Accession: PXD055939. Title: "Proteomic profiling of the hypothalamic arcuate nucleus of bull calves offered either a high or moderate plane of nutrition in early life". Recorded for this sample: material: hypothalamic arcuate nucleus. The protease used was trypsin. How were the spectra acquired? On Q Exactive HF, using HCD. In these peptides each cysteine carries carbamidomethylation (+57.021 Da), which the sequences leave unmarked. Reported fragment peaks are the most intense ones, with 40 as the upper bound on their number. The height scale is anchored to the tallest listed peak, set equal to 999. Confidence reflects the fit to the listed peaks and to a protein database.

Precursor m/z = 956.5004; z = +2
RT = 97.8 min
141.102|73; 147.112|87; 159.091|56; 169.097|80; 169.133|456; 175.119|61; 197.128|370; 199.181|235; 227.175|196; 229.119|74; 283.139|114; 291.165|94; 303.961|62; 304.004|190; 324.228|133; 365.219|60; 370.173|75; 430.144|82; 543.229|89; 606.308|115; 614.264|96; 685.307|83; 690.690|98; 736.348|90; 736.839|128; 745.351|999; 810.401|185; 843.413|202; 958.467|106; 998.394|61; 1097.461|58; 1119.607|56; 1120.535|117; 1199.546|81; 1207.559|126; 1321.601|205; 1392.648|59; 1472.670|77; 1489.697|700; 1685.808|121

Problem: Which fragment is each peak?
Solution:
- y1 +K, 147.112
- y3 +SG, 291.165
- y6 +SID, 606.308
- y8 +GF, 810.401
- y10 +YF, 1120.535
- y11 +S, 1207.559
- y12 +N, 1321.601
- y13 +A, 1392.648
- y14 +P, 1489.697
- y14 2+, 745.351
- y16 +PV, 1685.808
- y16 2+, 843.413
- b2 +LI, 227.175
- b3 +P, 324.228
- y7-NH3, 736.348
- y14-NH3, 1472.670
- y14-NH3 2+, 736.839
- a2, 199.181
- int. PA-CO, 141.102
- int. PA, 169.097
- int. PV-CO, 169.133
- int. PV, 197.128
- int. ID, 229.119
- int. PAN, 283.139
- int. PVPA, 365.219
- int. PANS, 370.173

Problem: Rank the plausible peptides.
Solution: LIPVPANSYFGFSIDSGK [almost certain, 99%]

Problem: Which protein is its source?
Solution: Integrin alpha-7 (ITGA7, E1BGA0), residues 258 to 275.

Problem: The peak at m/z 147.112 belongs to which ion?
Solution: The signal at m/z 147.112 is annotated y1: the last residue (K), charge 1+.

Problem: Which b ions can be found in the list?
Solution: b2 and b3.